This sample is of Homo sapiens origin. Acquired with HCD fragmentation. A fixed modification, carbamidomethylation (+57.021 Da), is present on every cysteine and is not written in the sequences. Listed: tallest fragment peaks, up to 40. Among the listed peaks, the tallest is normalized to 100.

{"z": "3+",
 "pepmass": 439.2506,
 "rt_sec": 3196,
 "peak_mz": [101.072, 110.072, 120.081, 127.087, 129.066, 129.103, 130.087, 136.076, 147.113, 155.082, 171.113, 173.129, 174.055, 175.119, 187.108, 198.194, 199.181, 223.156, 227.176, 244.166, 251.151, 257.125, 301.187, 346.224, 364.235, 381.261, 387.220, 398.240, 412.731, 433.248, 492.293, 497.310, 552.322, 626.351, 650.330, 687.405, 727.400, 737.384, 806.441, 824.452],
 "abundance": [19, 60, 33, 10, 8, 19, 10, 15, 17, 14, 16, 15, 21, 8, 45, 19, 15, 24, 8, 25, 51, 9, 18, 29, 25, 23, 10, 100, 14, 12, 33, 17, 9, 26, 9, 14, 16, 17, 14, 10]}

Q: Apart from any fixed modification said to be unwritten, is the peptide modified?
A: No modification to report.

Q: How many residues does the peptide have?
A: 12 amino acid residues.

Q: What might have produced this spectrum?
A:
- HLLQPTEVPGPK: confident, 99%

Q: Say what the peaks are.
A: 147.113 is y1 | 244.166 is y2 | 301.187 is y3 | 398.240 is y4 | 497.310 is y5 | 626.351 is y6 | 727.400 is y7 | 824.452 is y8 | 412.731 is y8^2+ | 251.151 is b2 | 364.235 is b3 | 492.293 is b4 | 129.103 is y1-H2O | 130.087 is y1-NH3 | 806.441 is y8-H2O | 346.224 is b3-H2O | 223.156 is a2 | 433.248 is p-H2O^3+ | 127.087 is int PG-CO | 155.082 is int PG | 199.181 is int LL-CO | 227.176 is int LL | 101.072 is Q immonium | 110.072 is H immonium